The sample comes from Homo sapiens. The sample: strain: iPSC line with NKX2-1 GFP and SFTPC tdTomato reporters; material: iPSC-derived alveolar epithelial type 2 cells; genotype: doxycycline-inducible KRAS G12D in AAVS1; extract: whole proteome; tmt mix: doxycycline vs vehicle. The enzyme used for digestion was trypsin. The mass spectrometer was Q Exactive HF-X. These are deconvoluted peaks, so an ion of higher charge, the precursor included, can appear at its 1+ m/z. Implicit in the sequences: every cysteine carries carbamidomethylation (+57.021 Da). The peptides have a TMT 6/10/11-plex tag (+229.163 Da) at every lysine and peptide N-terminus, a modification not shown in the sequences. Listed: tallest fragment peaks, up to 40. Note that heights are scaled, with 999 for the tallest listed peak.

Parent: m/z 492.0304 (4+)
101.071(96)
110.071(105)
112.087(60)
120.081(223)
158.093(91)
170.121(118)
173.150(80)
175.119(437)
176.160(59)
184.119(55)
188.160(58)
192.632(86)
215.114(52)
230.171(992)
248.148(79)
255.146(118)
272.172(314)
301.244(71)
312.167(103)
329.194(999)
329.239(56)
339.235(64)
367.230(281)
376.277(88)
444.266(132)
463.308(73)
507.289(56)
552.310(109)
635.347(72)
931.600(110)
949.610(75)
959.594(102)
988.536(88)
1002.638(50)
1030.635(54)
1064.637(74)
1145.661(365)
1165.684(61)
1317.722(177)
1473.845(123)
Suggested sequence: HQGTFTDEKSK (prob. 0.99)
Mods: only the fixed ones
Molecular formula: C78[13C]12H144N19[15N]3O26
Calculated monoisotopic mass: 1964.0936 Da
Explained intensity: 40%
Bonds covered: 8 of 10
Residues whose order the peaks leave open: T4-F5, E8-K9
Fragment annotation: intact tag = 230.171 | b1 = 367.230 | F immonium = 120.081 | y4-H2O = 931.600 | b3 = 552.310 | H immonium = 110.071 | Q immonium = 101.071 | y1 = 376.277 | b2^2 = 248.148 | y4 = 949.610 | y5 = 1064.637 | y2 = 463.308 | b4-H2O = 635.347 | a1 = 339.235 | y6 = 1165.684 | b1^2 = 184.119